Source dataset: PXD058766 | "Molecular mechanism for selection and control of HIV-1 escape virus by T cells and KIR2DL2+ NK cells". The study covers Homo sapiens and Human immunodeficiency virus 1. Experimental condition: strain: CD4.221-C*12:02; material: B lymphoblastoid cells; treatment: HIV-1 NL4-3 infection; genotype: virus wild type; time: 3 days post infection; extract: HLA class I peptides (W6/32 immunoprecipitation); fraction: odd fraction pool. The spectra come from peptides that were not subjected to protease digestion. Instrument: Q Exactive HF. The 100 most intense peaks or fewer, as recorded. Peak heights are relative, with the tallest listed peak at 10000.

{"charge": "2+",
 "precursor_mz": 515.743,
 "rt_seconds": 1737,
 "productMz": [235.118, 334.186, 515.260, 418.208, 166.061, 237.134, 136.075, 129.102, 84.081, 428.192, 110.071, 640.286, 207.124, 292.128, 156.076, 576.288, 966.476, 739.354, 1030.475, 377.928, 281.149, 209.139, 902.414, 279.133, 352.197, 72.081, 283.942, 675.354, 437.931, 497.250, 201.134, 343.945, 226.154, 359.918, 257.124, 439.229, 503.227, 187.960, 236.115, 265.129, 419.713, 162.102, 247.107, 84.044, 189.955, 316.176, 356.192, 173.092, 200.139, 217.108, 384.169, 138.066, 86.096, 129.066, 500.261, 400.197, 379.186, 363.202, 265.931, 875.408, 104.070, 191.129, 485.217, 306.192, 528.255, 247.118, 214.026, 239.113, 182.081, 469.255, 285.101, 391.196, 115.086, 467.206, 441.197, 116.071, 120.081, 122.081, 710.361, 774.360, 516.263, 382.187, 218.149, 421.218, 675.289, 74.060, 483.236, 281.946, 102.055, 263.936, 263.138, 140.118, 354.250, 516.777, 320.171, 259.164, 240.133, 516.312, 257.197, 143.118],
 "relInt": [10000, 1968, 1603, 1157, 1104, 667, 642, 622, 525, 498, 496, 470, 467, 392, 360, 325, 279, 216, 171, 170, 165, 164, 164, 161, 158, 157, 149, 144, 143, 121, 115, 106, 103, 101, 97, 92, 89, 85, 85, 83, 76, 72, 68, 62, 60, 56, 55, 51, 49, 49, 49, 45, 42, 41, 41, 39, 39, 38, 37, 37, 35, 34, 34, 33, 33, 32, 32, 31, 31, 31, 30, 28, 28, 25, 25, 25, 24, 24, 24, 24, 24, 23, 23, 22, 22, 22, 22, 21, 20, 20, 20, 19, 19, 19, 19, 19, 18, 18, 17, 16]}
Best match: GAYVHM[+15.9949]VTH
Match probability: 0.90
PTMs: oxidation on M6
Explained intensity: 16%
Cleavages seen: 7 of 8
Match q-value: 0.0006
Source protein: Bax inhibitor 1 (TMBIM6, P55061)
Position in protein: 44-52
Species: Homo sapiens
Measured neutral mass: 1029.471 Da
Explained peaks: y1+ = 156.08, y2+ = 257.12, y3+ = 356.19, y4+ = 503.23, y5+ = 640.29, y6+ = 739.35, y7+ = 902.41, b2+ = 129.07, b3+ = 292.13, b4+ = 391.20, b5+ = 528.26, b6+ = 675.29, b7+ = 774.36, b8+ = 875.41, y1-H2O+ = 138.07, y2-H2O+ = 239.11, y4-CH4SO+ = 439.23, y4-H2O+ = 485.22, y5-CH4SO+ = 576.29, y6-CH4SO+ = 675.35, b7-CH4SO+ = 710.36, a4+ = 363.20, a5+ = 500.26, parent+ = 1030.48, V immonium = 72.08, T immonium = 74.06, H immonium = 110.07, Y immonium = 136.08